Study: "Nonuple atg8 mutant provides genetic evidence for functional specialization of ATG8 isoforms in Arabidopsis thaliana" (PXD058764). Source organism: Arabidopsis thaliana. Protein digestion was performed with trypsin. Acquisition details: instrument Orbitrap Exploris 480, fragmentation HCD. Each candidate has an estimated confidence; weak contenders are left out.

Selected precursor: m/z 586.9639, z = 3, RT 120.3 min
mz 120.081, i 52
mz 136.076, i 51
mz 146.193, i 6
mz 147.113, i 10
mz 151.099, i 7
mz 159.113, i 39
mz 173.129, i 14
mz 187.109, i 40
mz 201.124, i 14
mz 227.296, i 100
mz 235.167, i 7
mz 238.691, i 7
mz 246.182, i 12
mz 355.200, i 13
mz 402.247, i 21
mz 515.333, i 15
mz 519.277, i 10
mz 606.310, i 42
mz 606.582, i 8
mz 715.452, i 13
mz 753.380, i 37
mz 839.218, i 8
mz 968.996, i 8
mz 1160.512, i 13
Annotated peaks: 147.11: y1 | 246.18: y2 | 519.28: y5 | 606.31: y6 | 753.38: y7 | 1160.51: y10 | 187.11: b2 | 355.20: b4-H2O | 159.11: a2 | 173.13: SI-CO internal | 201.12: SI internal | 120.08: Imm-F | 136.08: Imm-Y
Assignment: SVVSIIDEYFSTGDVK (very likely)
PTMs: none
Elemental formula: C79H123N17O28
Theoretical neutral mass: 1757.8723 Da
Precursor error: -1.4 ppm
Share of listed intensity explained: 63%
Cleavages seen: 7 of 15
Order not fixed by the main ion series: S1-V2, V3-I6, D7-Y9, T12-D14